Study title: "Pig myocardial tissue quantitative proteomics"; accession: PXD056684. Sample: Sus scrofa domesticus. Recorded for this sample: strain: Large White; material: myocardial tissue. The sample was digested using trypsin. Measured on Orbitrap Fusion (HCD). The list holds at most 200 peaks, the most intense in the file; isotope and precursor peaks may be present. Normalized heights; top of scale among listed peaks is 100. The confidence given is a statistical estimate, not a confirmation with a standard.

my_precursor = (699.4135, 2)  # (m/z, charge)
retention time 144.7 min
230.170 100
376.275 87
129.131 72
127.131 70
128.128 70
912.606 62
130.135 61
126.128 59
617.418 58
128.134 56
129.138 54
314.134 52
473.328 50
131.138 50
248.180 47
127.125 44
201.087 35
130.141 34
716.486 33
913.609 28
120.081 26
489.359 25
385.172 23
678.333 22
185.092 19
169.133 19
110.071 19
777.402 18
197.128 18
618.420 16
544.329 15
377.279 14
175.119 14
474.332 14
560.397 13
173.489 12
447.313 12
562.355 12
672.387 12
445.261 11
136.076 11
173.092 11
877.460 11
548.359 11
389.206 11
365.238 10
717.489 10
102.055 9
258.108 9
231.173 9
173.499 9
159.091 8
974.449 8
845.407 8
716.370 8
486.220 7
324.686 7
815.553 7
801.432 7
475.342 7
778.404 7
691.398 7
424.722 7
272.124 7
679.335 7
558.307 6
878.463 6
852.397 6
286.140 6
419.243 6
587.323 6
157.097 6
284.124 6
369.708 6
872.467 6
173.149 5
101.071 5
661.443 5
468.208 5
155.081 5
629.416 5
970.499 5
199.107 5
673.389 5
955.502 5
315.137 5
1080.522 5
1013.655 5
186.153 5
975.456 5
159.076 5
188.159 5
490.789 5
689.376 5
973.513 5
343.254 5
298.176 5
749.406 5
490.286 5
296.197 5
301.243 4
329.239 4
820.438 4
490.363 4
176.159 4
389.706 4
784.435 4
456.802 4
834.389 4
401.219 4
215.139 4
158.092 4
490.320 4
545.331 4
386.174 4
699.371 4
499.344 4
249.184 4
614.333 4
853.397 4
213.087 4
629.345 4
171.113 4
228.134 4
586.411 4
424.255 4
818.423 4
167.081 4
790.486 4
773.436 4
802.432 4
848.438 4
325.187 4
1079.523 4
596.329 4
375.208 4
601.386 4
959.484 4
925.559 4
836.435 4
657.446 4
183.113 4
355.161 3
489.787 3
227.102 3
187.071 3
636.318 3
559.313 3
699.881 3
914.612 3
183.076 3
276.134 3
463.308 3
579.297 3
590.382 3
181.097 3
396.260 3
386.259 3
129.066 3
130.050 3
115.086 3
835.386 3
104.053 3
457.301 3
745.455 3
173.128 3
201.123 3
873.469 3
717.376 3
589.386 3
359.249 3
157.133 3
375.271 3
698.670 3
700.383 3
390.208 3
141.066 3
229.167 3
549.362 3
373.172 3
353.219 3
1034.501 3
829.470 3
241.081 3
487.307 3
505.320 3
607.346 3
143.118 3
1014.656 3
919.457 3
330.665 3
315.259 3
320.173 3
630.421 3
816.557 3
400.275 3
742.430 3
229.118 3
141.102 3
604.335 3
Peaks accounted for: intact tag (230.170); y1 (376.275); reporter (129.131); reporter (127.131); reporter (128.128); y7 (912.606); reporter (130.135); reporter (126.128); y4 (617.418); reporter (128.134); reporter (129.138); b3 (314.134); reporter (131.138); reporter (127.125); reporter (130.141); y5 (716.486); y7 isotope (913.609); y2 (489.359); b4 (385.172); b2 (185.092); y4 isotope (618.420); y1 isotope (377.279); y3 (560.397); y5 isotope (717.489); imm E (102.055); intact tag isotope (231.173); b5 (486.220); y6 (815.553); internal-AEA (272.124); a3 (286.140); a2 (157.097); b5-H2O (468.208); b3 isotope (315.137); y8 (1013.655); internal-TPV (298.176); internal-PVV (296.197); y7++ (456.802); b4 isotope (386.174); internal-VGA (228.134); internal-PVVGA (424.255); b2-H2O (167.081); y7 2nd isotope (914.612); y7++ isotope (457.301); y1-NH3 (359.249); internal-AEAT (373.172); internal-PVVG (353.219); y8 isotope (1014.656); y6 isotope (816.557)
Ranked matches:
#1 (+42.01)-AAEATPVVGALK(+229.16) [high, 99%]
Modified residues: acetylation on the N-terminus and a TMT 6/10/11-plex tag on K12 | Molecular formula: C60[13C]4H109N14[15N]O19 | Backbone bonds with an ion: 10 of 11 | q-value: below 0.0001 | Measured neutral mass: 1396.812 Da